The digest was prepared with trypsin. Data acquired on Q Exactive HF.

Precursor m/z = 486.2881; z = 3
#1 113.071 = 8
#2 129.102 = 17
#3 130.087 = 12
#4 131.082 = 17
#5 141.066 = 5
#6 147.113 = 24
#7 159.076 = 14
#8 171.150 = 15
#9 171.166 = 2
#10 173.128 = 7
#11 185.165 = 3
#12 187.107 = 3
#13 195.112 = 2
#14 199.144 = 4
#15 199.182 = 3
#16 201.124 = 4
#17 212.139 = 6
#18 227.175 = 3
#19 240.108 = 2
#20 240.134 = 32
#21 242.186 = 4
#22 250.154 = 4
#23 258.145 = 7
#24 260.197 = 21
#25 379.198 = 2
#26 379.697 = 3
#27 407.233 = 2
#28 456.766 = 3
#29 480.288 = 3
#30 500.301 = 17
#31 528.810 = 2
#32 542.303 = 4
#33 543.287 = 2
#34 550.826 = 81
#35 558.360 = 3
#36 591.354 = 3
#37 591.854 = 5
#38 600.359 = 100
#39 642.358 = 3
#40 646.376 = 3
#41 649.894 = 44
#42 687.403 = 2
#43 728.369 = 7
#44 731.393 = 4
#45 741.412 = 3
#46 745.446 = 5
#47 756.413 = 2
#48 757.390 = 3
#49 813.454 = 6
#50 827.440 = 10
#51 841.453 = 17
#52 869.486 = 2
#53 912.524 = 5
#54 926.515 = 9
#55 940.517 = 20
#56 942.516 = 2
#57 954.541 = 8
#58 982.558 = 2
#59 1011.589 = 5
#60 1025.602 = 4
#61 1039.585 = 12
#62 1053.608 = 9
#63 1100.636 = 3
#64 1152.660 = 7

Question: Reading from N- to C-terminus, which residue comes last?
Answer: It is lysine (K).

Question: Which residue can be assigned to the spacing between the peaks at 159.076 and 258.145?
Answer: Here the gap is 99.069, a match for valine (V) with its residue mass of 99.068.

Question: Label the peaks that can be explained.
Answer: 129.102 y1-H2O; 130.087 y1-NH3; 131.082 a2; 141.066 b2-H2O; 147.113 y1; 159.076 b2; 171.150 int. VV-CO; 173.128 int. TV-CO; 199.144 int. VV; 199.182 int. II-CO; 201.124 int. TV; 227.175 int. II; 240.134 b3-H2O; 242.186 y2-H2O; 258.145 b3; 260.197 y2; 480.288 p-H2O³⁺; 500.301 y9²⁺; 550.826 y10²⁺; 558.360 y5; 591.354 y11-H2O²⁺; 600.359 y11²⁺; 649.894 y12²⁺; 687.403 y6; 1100.636 y10

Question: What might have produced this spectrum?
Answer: GTVVTGRVEQGIIK, very high